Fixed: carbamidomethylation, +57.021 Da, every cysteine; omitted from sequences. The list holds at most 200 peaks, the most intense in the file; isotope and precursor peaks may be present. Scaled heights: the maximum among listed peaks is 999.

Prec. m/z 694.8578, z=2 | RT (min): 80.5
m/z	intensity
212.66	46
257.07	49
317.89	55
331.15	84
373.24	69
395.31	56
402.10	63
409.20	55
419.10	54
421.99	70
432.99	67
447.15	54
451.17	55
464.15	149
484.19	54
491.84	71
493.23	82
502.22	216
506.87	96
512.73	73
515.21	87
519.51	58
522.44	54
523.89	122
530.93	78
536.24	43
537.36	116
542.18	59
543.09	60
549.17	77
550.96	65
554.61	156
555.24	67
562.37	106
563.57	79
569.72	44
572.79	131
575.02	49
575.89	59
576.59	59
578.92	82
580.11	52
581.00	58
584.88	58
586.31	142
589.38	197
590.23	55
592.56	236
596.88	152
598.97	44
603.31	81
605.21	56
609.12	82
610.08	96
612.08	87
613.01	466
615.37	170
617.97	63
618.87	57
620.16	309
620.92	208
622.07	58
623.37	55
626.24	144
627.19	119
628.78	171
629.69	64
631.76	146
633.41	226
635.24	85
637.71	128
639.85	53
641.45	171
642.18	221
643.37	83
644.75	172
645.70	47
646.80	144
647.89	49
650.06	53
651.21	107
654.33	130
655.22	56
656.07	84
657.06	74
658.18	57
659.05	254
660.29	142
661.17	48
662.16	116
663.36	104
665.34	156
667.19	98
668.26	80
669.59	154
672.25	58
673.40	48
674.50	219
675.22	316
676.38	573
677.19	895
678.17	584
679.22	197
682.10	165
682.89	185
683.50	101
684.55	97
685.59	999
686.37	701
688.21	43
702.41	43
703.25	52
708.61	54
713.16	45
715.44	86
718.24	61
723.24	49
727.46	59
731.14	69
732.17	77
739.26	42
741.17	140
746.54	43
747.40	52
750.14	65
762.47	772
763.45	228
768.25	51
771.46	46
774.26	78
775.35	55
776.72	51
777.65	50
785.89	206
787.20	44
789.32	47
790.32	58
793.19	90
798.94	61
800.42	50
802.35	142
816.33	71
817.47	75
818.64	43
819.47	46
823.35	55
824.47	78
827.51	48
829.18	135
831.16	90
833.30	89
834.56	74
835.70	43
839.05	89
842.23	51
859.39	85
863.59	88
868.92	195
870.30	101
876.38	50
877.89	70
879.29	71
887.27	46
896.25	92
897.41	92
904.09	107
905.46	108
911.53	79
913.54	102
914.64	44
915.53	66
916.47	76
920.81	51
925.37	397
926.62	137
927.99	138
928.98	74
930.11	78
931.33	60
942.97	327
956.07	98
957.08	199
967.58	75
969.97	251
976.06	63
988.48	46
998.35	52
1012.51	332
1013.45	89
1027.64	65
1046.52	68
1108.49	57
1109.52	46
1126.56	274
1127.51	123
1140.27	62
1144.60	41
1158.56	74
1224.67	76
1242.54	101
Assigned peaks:
y(3) +LLK: 373.24
y(4) +E: 502.22
y(5) +L: 615.37
y(6) +F: 762.47
y(7) +Y: 925.37
y(8) +S: 1012.51
y(8)^2: 506.87
y(9) +N: 1126.56
b(4): 464.15
b(6) +YF: 774.26
b(7) +L: 887.27
b(10) +ELL: 1242.54
b(4)-NH3: 447.15
b(7)-NH3: 870.30
b(8)-H2O: 998.35
parent-H2O^2: 685.59
y(6)+i: 763.45
y(8)+i: 1013.45
y(9)+i: 1127.51
Putative IDs:
#1 FDNSYFLELLK - tentative, 50%
#2 FDNSYFIELLK - tentative, 50%
The I/L forms fit the peaks equally well.
Observed mass: 1387.701 Da

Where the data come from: Only two runs are present: one labelled as a control and one labelled 'PDSSalt', probably a salt treatment or a different sample type. Cleavage enzyme: trypsin. Fragmentation technique: CID. Fragment tolerance: 0.5 m/z.